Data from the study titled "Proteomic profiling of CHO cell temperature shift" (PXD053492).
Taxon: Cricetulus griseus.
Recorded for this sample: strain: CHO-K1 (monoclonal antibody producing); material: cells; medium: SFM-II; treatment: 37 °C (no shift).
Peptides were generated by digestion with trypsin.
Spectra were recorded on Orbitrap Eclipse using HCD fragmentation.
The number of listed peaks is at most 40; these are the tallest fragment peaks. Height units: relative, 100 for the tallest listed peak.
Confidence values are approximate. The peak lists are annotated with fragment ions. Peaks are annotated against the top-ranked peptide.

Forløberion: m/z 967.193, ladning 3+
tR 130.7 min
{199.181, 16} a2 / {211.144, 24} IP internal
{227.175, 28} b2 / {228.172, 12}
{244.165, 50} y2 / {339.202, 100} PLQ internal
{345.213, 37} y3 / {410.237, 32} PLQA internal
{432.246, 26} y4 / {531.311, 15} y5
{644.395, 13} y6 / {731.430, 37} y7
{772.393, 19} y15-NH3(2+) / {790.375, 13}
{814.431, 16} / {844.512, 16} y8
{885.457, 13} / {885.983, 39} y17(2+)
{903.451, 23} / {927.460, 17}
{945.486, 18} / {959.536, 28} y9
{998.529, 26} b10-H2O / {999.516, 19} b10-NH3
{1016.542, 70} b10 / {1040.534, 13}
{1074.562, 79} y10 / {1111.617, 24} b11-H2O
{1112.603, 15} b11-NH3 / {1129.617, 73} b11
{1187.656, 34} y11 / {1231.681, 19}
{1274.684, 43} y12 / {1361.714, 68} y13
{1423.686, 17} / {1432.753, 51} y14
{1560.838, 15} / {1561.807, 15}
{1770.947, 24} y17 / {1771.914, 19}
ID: ILLSQTTGMAIPLQASSLDDISLVSTPK (99%)
Modified residues: none | Theoretical neutral mass: 2898.5624 Da | Intensity explained: 83% | Bonds covered: 16 of 27 | Measured neutral mass: 2898.557 Da | Residues the ladder does not order: L3-A10, P12-Q14, P27-K28